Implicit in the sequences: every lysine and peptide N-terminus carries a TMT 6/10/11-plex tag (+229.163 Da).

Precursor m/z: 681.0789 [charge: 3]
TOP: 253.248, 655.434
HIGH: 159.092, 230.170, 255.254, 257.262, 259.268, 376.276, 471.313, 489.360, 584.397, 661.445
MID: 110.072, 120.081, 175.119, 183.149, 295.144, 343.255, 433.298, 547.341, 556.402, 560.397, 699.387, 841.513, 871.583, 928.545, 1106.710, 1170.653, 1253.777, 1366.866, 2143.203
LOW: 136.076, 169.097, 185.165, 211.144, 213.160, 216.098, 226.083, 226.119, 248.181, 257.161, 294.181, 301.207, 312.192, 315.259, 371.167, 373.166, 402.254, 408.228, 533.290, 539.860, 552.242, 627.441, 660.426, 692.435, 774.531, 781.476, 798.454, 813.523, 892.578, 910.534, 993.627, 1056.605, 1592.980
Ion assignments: 376.28 -> y1 +K, 489.36 -> y2 +L, 560.40 -> y3 +A, 661.45 -> y4 +T, 774.53 -> y5 +L, 871.58 -> y6 +P, 343.26 -> b1 +L, 471.31 -> b2 +Q, 584.40 -> b3 +L, 655.43 -> b4 +A, 841.51 -> b5 +W, 928.55 -> b6 +S, 1056.61 -> b7 +Q, 1170.65 -> b8 +N, 910.53 -> b6-H2O, 315.26 -> a1, 556.40 -> a3, 627.44 -> a4, 813.52 -> a5, 183.15 -> int(PL-CO), 211.14 -> int(PL), 216.10 -> int(SQ), 294.18 -> int(PLT-H2O), 312.19 -> int(PLT), 159.09 -> imm(W), 230.17 -> tag ion
Proposed peptides:
  LQLAWSQNPLTALK | 99%
Mods: only the fixed ones
Monoisotopic mass: 2040.2137 Da
Error: +0.6 ppm
Precursor neutral mass: 2040.215 Da
Residues the ladder does not order: none

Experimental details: Sampled organism(s): Lathyrus oleraceus subsp. oleraceus. Sample conditions: material: seed protein isolate. Protease: trypsin. Measurements were performed with Q Exactive as the instrument.